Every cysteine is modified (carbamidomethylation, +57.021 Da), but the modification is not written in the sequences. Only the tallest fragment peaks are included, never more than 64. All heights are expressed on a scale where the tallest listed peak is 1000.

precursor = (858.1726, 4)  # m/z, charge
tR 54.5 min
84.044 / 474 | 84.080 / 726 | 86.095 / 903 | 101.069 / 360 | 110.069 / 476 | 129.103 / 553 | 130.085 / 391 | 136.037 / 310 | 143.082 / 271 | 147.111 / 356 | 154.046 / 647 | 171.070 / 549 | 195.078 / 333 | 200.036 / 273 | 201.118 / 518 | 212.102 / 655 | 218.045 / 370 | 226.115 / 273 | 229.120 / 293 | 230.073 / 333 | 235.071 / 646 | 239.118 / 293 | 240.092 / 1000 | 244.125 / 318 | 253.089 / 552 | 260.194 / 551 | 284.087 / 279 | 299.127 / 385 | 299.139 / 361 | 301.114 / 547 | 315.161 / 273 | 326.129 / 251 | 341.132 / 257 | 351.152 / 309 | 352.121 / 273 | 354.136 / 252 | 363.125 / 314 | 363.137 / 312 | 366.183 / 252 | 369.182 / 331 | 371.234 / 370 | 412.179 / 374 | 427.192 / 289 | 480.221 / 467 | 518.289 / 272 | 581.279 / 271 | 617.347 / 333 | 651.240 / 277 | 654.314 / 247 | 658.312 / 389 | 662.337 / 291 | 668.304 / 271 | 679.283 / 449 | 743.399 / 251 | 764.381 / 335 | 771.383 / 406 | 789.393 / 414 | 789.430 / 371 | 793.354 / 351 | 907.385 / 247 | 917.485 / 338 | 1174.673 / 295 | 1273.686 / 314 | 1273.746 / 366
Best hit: SM(ox)QQEANDIQTNTHDINSIVGSIKGDVEELK
Confidence in the match: probable
Other contenders: -
Mods: oxidation on M2
Formula: C141H233N41O56S
Precursor error: +7.2 ppm
Explained intensity: 43%
Bonds covered: 8 of 30
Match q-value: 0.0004
Measured neutral mass: 3428.661 Da
Residues whose order the peaks leave open: S1-M2, Q4-I19, V20-I23, G25-D26, V27-E29
Assigned peaks:
* 84.044 = imm(E-H2O)
* 84.080 = imm(K-NH3)
* 86.095 = imm(L/I)
* 101.069 = imm(Q)
* 110.069 = imm(H)
* 129.103 = y1-H2O+
* 130.085 = y1-NH3+
* 147.111 = y1+
* 226.115 = internal-VGS-H2O
* 235.071 = b2+
* 244.125 = internal-VGS
* 260.194 = y2+
* 299.127 = b3-CH4SO+
* 301.114 = internal-AND
* 315.161 = internal-INS
* 354.136 = internal-THD
* 363.137 = b3+
* 371.234 = y3-H2O+
* 427.192 = b4-CH4SO+
* 480.221 = internal-HDIN
* 617.347 = y5+
* 771.383 = y7-H2O+
* 789.393 = y7+
* 917.485 = y8+
* 1273.686 = y12+

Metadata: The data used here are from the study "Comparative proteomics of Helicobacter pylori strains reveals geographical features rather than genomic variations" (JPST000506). Sample details: organism: Helicobacter pylori. For digestion, trypsin was used.